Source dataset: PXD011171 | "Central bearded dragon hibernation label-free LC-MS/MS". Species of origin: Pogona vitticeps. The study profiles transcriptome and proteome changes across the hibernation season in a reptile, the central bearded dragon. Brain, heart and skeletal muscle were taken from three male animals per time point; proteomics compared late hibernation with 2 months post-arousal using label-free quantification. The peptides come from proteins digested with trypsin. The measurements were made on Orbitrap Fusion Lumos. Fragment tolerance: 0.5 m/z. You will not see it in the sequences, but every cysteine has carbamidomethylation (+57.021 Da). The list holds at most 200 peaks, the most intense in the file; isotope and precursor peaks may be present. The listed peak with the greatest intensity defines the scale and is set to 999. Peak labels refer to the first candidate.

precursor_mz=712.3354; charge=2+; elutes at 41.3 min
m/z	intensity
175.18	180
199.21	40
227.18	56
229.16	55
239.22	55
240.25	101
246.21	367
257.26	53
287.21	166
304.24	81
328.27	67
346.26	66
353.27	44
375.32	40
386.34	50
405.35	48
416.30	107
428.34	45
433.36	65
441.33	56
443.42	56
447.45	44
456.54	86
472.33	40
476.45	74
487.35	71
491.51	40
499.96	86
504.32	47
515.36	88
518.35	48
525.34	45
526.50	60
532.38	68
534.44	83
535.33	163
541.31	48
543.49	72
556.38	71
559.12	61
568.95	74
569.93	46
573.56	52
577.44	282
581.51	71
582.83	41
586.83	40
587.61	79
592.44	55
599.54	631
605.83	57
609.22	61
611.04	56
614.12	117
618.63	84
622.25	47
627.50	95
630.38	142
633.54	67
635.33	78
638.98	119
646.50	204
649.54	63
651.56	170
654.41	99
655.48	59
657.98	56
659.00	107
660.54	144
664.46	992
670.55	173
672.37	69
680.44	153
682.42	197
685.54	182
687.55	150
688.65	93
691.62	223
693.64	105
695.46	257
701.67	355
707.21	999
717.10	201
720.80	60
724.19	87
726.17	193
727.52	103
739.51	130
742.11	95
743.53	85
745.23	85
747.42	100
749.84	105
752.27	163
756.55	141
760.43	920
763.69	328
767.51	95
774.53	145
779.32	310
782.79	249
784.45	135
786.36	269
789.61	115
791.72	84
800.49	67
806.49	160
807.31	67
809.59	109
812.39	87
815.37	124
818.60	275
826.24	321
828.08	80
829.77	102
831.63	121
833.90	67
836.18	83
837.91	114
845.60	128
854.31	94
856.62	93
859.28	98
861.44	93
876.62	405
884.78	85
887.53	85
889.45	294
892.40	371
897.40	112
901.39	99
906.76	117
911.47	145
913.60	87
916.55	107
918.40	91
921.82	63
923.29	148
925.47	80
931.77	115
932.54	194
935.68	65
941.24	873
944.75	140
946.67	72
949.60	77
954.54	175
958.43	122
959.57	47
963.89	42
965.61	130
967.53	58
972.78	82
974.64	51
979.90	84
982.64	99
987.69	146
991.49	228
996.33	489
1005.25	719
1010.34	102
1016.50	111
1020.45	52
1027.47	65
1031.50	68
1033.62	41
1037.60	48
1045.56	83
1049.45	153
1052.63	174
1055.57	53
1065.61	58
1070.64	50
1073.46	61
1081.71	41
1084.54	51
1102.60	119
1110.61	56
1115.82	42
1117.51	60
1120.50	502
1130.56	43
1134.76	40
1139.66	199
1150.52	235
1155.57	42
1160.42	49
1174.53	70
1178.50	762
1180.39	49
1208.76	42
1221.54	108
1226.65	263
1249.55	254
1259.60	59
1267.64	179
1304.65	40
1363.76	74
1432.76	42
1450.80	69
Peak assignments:
664.46,y5
760.43,b6
1178.50,b9
1120.50,y9
892.40,y7
246.21,y2
779.32,y6
889.45,b7
1249.55,b10
991.49,y8
175.18,y1
287.21,b2-NH3
535.33,y4
1049.45,b8
638.98,y10^2
416.30,b3-NH3
515.36,b4-NH3
304.24,b2
532.38,b4
1031.50,b8-H2O
433.36,b3
1259.60,y10-NH3
229.16,y2-NH3
1160.42,b9-H2O
504.32,a4
375.32,y3
Matches:
  FREVLDECEAR	99%
PTMs: only the fixed ones
Formula: C59H94N18O21S
Precursor error: +0.1 ppm
Bonds covered: 10 of 10
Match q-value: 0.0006
Taxon: Pogona vitticeps